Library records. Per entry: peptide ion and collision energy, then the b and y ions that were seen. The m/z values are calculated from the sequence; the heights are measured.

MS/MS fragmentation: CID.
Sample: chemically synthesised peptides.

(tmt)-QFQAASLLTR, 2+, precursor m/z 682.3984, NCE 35
276.167  5 y2 | 330.706  26 y6 2+ | 358.229  56 b1 | 389.251  5 y3 | 430.253  1 y8 2+ | 502.335  7 y4 | 503.788  2 y9 2+ | 505.297  26 b2 | 589.367  16 y5 | 633.356  57 b3 |
660.404  51 y6 | 704.393  31 b4 | 731.441  38 y7 | 775.430  33 b5 | 859.500  40 y8 | 862.462  40 b6 | 975.546  35 b7 | 1006.568  100 y9 | 1088.630  29 b8 | 1189.678  22 b9

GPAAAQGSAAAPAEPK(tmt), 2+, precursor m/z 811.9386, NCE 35
297.156  2 b4 | 368.193  2 b5 | 376.276  1 y1 | 473.328  33 y2 | 496.251  2 b6 | 553.273  2 b7 | 602.371  5 y3 | 628.346  3 y11 2+ | 640.305  4 b8 | 663.864  4 y12 2+ |
673.408  2 y4 | 711.342  6 b9 | 734.901  2 y14 2+ | 770.461  100 y5 | 782.379  17 b10 | 783.428  7 y15 2+ | 841.498  32 y6 | 853.416  38 b11 | 912.535  16 y7 | 983.572  9 y8 |
1021.506  4 b13 | 1070.604  3 y9 | 1127.626  10 y10 | 1150.549  12 b14 | 1255.684  4 y11

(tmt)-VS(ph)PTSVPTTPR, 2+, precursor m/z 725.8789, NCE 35
272.172  4 y2 | 329.239  5 b1 | 373.219  1 y3 | 496.237  15 b2 | 571.320  35 y5 | 670.388  9 y6 | 694.337  5 b4 | 757.420  6 y7 | 858.468  1 y8 | 880.438  1 b6 |
955.521  100 y9

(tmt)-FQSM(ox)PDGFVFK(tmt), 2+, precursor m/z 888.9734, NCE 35
377.239  14 b1 | 505.297  14 b2 | 523.344  14 y2 | 592.329  14 b3 | 739.365  29 b4 | 826.502  100 y5 | 951.444  57 b6 | 1038.582  43 y7

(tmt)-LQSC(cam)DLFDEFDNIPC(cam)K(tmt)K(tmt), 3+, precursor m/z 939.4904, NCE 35
343.254  3 b1 | 376.276  4 y1 | 471.313  6 b2 | 495.812  45 y4 2+ | 552.354  5 y5 2+ | 558.345  3 b3 | 609.376  27 y6 2+ | 666.889  3 y7 2+ | 718.376  3 b4 | 733.534  4 y2 |
740.423  9 y8 2+ | 804.945  15 y9 2+ | 833.402  39 b5 | 862.458  4 y10 2+ | 893.564  4 y3 | 946.487  14 b6 | 990.617  100 y4 | 992.534  25 y12 2+ | 1050.048  3 y13 2+ | 1093.555  19 b7 |
1103.701  3 y5 | 1130.063  2 y14 2+ | 1173.579  7 y15 2+ | 1208.582  23 b8 | 1217.744  4 y6 | 1221.098  4 b16 2+ | 1237.608  4 y16 2+ | 1332.771  5 y7 | 1337.625  11 b9 | 1479.839  1 y8 |
1484.693  3 b10 | 1599.720  14 b11 | 1713.763  5 b12 | 1826.847  6 b13

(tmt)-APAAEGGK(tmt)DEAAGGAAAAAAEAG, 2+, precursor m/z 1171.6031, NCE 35
469.297  4 b3 | 540.334  4 b4 | 560.267  1 y7 | 631.305  1 y8 | 669.377  12 b5 | 726.398  2 b6 | 728.396  6 b11 2+ | 759.363  1 y10 | 763.914  5 b12 2+ | 783.420  2 b7 |
792.425  4 b13 2+ | 816.385  2 y11 | 820.936  4 b14 2+ | 856.454  16 b15 2+ | 887.422  2 y12 | 891.973  32 b16 2+ | 927.492  57 b17 2+ | 937.458  1 y20 2+ | 958.459  2 y13 | 963.010  45 b18 2+ |
972.977  2 y21 2+ | 998.529  76 b19 2+ | 1021.503  9 y22 2+ | 1034.047  59 b20 2+ | 1087.501  5 y14 | 1098.568  100 b21 2+ | 1134.087  42 b22 2+ | 1140.678  19 b8 | 1255.705  74 b9 | 1384.747  10 b10 |
1455.784  7 b11 | 1526.822  8 b12 | 1583.843  3 b13 | 1616.808  2 y17 | 1640.864  1 b14 | 1673.829  10 y18 | 1711.901  4 b15 | 1782.939  3 b16 | 1802.872  2 y19 | 1853.976  2 b17 |
1873.909  1 y20

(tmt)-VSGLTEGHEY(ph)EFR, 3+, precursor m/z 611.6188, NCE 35
175.119  2 y1 | 322.187  55 y2 | 329.239  6 b1 | 412.155  2 y5 2+ | 416.271  5 b2 | 451.230  4 y3 | 473.292  35 b3 | 480.684  43 y6 2+ | 505.777  28 b8 2+ | 509.195  48 y7 2+ |
570.298  38 b9 2+ | 573.716  32 y8 2+ | 586.376  30 b4 | 624.240  5 y9 2+ | 680.782  5 y10 2+ | 687.424  18 b5 | 691.813  20 b10 2+ | 694.260  32 y4 | 709.293  3 y11 2+ | 752.809  5 y12 2+ |
756.334  100 b11 2+ | 816.466  38 b6 | 823.302  37 y5 | 829.869  16 b12 2+ | 873.488  37 b7 | 960.361  6 y6 | 1010.547  3 b8 | 1017.383  10 y7 | 1146.425  1 y8 | 1247.473  1 y9

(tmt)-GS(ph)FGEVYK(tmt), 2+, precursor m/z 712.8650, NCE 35
287.192  13 b1 | 376.276  37 y1 | 454.190  16 b2 | 539.339  46 y2 | 601.258  3 b3 | 638.407  56 y3 | 658.280  10 b4 | 767.450  17 y4 | 787.323  31 b5 | 824.472  39 y5 |
886.391  25 b6 | 971.540  100 y6 | 1049.454  16 b7 | 1138.538  3 y7

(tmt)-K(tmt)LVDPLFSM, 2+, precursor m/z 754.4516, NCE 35
384.159  2 y3 | 457.807  100 b4 2+ | 506.334  5 b5 2+ | 562.876  36 b6 2+ | 587.428  2 b1 | 594.296  16 y5 | 636.410  46 b7 2+ | 679.926  24 b8 2+ | 700.512  1 b2 | 799.581  6 b3 |
914.608  40 b4 | 1124.744  3 b6

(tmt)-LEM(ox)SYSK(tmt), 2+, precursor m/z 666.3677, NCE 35
343.254  50 b1 | 376.276  25 y1 | 430.723  4 y5 2+ | 463.308  41 y2 | 472.297  100 b2 | 619.332  25 b3 | 626.371  35 y3 | 706.364  12 b4 | 713.403  46 y4 | 860.439  42 y5 |
869.428  14 b5 | 956.460  12 b6 | 989.481  39 y6